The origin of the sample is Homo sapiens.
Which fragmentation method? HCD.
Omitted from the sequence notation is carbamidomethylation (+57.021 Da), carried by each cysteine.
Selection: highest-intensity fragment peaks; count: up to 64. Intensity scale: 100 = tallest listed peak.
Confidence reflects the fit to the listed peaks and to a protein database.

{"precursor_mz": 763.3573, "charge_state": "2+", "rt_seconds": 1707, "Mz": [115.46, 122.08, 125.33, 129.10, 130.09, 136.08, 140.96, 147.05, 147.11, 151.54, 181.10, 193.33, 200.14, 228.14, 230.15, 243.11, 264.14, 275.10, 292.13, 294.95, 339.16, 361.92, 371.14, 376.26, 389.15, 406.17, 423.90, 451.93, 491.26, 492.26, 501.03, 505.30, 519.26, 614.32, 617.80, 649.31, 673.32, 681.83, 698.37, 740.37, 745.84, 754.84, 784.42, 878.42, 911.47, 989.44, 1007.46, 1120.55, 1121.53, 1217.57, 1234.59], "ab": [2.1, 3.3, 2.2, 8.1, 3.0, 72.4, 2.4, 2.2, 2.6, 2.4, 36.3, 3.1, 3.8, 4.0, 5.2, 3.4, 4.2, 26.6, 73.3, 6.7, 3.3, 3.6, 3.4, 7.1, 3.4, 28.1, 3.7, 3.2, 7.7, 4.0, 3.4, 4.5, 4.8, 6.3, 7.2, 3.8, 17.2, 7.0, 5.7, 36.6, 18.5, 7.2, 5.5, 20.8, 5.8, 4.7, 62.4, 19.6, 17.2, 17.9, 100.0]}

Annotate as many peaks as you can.
147.11 y1; 376.26 y3; 505.30 y4; 878.42 y7; 1007.46 y8; 1120.55 y9; 1234.59 y10; 617.80 y10²⁺; 681.83 y11²⁺; 292.13 b2; 406.17 b3; 519.26 b4; 129.10 y1-H2O; 130.09 y1-NH3; 989.44 y8-H2O; 1217.57 y10-NH3; 673.32 y11-NH3²⁺; 275.10 b2-NH3; 264.14 a2; 491.26 a4; 754.84 p-NH3²⁺; 200.14 int NI-CO; 228.14 int NI; 230.15 int TK; 243.11 int QN; 136.08 immonium Y

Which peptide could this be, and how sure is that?
* YQNIEDEEETKK: high, 99%

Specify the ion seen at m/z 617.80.
m/z: 617.80 | Ion: y10²⁺ | Description: the last 10 residues (NIEDEEETKK), charge 2+

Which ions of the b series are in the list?
b2, b3 and b4.